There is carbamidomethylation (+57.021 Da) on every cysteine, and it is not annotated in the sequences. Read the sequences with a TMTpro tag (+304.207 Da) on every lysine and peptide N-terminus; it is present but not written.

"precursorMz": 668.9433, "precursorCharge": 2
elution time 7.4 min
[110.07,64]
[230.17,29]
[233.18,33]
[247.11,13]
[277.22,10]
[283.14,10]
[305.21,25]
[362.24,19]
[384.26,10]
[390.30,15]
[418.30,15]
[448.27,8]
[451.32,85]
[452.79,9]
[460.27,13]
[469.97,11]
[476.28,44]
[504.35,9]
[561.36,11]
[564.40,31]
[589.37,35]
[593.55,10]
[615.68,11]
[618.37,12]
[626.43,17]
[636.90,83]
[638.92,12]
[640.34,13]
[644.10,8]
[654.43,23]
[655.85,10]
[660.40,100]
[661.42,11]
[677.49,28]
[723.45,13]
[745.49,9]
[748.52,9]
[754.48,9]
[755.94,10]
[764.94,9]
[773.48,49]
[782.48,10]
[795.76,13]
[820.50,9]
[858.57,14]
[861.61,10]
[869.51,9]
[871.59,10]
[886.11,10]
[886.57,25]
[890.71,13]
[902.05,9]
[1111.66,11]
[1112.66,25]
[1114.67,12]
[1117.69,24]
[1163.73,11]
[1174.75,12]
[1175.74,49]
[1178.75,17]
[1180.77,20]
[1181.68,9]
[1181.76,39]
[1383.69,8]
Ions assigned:
305.21 tag ion
362.24 b1
451.32 y1
476.28 b2
561.36 a3
564.40 y2
589.37 b3
660.40 b4
677.49 y3
745.49 a5
748.52 y4
773.48 b5
858.57 a6
861.61 y5
886.57 b6
Proposed peptide: GNLALLK, probability 0.99
Modifications: only the fixed ones
Calculated mass: 1335.8735 Da
Mass error: -1.1 ppm
Matched intensity: 38%
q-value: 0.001
Neutral mass: 1335.872 Da

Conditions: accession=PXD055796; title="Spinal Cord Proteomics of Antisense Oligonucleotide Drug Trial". Species: Homo sapiens. The sample: run type: fraction series; material: spinal cord tissue; extract: high-pH reversed-phase peptide fraction; fraction: 28. Proteins were cut into peptides with trypsin. Mass spectrometer: Orbitrap Astral. Fragmentation method: HCD.